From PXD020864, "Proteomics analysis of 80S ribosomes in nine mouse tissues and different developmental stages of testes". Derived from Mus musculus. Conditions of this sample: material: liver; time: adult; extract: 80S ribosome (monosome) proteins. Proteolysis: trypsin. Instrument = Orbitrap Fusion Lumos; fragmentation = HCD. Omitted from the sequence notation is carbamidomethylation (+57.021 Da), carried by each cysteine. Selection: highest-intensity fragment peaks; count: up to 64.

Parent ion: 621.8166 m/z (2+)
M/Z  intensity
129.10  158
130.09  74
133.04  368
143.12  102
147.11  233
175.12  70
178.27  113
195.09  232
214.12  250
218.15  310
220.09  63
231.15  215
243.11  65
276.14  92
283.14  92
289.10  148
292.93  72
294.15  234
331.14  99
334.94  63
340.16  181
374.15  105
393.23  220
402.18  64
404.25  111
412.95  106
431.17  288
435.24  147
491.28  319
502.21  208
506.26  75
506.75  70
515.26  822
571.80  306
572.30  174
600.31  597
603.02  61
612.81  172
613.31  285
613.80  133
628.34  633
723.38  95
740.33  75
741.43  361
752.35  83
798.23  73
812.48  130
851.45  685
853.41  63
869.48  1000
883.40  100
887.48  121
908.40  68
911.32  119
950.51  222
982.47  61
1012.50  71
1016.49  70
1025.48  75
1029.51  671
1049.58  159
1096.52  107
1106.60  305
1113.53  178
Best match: (carb)-GLCGAIHSSVAK (0.80)
Precursor neutral mass: 1241.619 Da
Labelled peaks:
  129.10 y1-H2O
  130.09 y1-NH3
  133.04 Imm-C(cam)
  147.11 y1
  214.12 b2
  218.15 y2
  289.10 internal CGA
  331.14 internal LCG
  374.15 b3
  402.18 internal LCGA
  404.25 y4
  431.17 b4
  435.24 y9 2+
  491.28 y5
  502.21 b5
  506.26 y10-H2O 2+
  506.75 y10-NH3 2+
  515.26 y10 2+
  571.80 y11 2+
  612.81 prec-H2O 2+
  628.34 y6
  741.43 y7
  752.35 b7
  869.48 y9
  908.40 b9-H2O
  1012.50 y10-NH3
  1025.48 b10
  1029.51 y10
  1096.52 b11